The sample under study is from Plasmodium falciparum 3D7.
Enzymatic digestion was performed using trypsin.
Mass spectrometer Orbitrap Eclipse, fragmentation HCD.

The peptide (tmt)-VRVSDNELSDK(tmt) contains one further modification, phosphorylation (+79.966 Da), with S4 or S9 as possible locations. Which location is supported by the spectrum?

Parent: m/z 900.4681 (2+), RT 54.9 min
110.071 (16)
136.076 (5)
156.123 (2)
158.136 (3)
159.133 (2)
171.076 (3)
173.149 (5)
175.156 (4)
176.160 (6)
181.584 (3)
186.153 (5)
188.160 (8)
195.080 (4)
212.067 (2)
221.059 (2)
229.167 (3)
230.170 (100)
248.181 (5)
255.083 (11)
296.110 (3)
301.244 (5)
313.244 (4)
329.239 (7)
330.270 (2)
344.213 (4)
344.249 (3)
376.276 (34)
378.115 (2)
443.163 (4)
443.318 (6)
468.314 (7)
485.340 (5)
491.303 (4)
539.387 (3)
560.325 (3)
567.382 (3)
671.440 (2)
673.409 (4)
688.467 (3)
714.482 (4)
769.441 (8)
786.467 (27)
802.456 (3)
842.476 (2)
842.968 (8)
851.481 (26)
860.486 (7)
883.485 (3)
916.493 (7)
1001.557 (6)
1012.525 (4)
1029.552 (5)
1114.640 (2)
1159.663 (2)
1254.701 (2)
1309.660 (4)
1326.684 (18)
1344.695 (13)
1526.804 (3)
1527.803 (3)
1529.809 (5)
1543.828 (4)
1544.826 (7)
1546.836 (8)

b4 at 671.440, b5 at 786.467 and b7 at 1029.552 will fit S9 but will not fit S4. The modified residue is S9: (tmt)-VRVSDNELS(ph)DK(tmt).

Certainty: 99%
Assigned peaks:
230.170  tag ion
301.244  a1
329.239  b1
376.276  y1
468.314  b2-NH3
485.340  b2
491.303  y2
560.325  y3-H3PO4
567.382  b3-NH3
671.440  b4
673.409  y4-H3PO4
769.441  b5-NH3
786.467  b5
802.456  y5-H3PO4
851.481  p-H3PO4²⁺
883.485  b6-NH3
916.493  y6-H3PO4
1001.557  a7
1012.525  b7-NH3
1029.552  b7
1326.684  b10-H3PO4